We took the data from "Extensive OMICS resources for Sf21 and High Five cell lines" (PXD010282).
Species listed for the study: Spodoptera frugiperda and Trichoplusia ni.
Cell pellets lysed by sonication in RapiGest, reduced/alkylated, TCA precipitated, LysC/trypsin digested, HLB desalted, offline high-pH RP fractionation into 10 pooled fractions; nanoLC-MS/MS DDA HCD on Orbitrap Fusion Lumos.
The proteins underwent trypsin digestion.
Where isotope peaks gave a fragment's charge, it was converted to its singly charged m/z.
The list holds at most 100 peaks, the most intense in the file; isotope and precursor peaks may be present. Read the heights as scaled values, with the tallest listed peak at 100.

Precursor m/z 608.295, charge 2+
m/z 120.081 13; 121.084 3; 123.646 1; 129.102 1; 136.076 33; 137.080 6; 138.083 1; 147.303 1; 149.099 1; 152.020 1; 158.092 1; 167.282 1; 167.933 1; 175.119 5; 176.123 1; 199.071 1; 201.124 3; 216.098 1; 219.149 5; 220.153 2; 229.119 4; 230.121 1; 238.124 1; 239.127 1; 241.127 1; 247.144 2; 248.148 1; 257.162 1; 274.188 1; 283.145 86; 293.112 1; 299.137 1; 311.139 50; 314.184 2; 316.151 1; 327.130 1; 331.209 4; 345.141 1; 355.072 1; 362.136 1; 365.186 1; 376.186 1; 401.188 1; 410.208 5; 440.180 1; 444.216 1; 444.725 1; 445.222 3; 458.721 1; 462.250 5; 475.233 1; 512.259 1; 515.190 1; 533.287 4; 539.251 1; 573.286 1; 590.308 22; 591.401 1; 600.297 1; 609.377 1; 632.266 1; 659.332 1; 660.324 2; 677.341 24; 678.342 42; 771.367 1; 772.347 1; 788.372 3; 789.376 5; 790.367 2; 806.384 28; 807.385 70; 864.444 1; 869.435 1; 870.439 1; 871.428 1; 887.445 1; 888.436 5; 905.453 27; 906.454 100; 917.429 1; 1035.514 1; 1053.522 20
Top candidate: YFVESGAMGVR (0.99)
Modifications: none
Formula: C54H82N14O16S
Theoretical neutral mass: 1214.5754 Da
Protein match: T-complex protein 1 subunit alpha (LOC113496858, A0A7E5VV65)
Location: 302-312
Organism: Trichoplusia ni
Interpreted peaks:
120.081	Imm-F
121.084	Imm-F M+1
136.076	Imm-Y
137.080	Imm-Y M+1
138.083	Imm-Y M+2
158.092	y1-NH3
175.119	y1
176.123	y1 M+1
201.124	int VE-CO
216.098	int SGA
219.149	int FV-CO
220.153	int FV-CO M+1
229.119	int VE
230.121	int VE M+1
247.144	int FV
248.148	int FV M+1
257.162	y2-NH3
274.188	y2
283.145	a2
311.139	b2
314.184	y3-NH3
316.151	int VES
331.209	y3
345.141	int ESGA
376.186	int FVE
410.208	b3
445.222	y4-NH3
462.250	y4
533.287	y5
539.251	b4
573.286	y6-NH3
590.308	y6
659.332	y7-H2O
677.341	y7
788.372	y8-H2O
806.384	y8
887.445	y9-H2O
905.453	y9